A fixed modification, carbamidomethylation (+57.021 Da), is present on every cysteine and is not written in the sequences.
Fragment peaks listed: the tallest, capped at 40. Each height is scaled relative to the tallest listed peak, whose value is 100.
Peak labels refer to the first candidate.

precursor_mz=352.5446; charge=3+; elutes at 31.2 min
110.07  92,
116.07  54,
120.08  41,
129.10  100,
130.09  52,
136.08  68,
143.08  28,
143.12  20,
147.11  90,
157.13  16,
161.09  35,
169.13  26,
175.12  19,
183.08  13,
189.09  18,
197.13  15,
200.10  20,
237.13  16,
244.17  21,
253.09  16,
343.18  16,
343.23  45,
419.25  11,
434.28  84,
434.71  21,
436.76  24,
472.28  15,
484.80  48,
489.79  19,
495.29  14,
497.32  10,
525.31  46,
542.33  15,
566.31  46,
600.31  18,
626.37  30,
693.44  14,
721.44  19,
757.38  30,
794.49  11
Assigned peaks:
147.11,y1
343.23,y3
434.28,y8^2
484.80,y9^2
189.09,b2
600.31,b6
129.10,y1-H2O
130.09,y1-NH3
161.09,a2
Candidates, best first: {"STSRPALPVK": 0.99}
Modifications: none; Elemental formula: C46H82N14O14; Calculated mass: 1054.6135 Da; Backbone bonds with an ion: 5 of 9; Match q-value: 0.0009; Observed mass: 1054.612 Da; Order not fixed by the main ion series: S3-A6, P8-V9

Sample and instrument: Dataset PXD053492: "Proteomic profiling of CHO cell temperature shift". Organism of origin: Cricetulus griseus. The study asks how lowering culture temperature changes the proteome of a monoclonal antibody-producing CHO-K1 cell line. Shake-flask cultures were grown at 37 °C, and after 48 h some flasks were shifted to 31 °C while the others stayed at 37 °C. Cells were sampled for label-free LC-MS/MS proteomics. The sample: strain: CHO-K1 (monoclonal antibody producing); material: cells; medium: SFM-II; treatment: 37 °C (no shift). For digestion, trypsin was used. Instrument: Orbitrap Eclipse; fragmentation: HCD.